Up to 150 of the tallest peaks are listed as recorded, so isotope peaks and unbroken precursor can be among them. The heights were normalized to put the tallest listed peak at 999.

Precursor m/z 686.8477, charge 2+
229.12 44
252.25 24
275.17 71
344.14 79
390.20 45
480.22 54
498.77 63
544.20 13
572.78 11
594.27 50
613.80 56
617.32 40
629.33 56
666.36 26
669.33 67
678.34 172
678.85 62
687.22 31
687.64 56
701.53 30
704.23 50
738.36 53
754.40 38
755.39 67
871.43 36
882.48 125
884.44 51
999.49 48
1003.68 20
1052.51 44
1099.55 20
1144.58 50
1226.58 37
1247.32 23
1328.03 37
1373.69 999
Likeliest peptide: DLDFKHNLDQK (high)
PTMs: none
Elemental formula: C60H93N17O20
Calculated monoisotopic mass: 1371.6783 Da
Error: +1.9 ppm
Explained intensity: 36%
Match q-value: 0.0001
Protein's organism: Flavobacterium johnsoniae
Measured neutral mass: 1371.681 Da
Fragment ions: b2 = 229.12 | y2 = 275.17 | b3 = 344.14 | y3 = 390.20 | int. HNLD = 480.22 | y9++ = 572.78 | b10++ = 613.80 | y5 = 617.32 | y10++ = 629.33 | p-NH3++ = 678.34 | p-NH3++ iso1 = 678.85 | b6-H2O = 738.36 | y6 = 754.40 | y7 = 882.48 | y9 = 1144.58 | b10 = 1226.58

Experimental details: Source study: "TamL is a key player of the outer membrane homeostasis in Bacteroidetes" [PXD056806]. Sample organism: Flavobacterium johnsoniae. Experimental condition: medium: CYE medium. Protein cleavage by trypsin. Measurements were performed with timsTOF Pro as the instrument.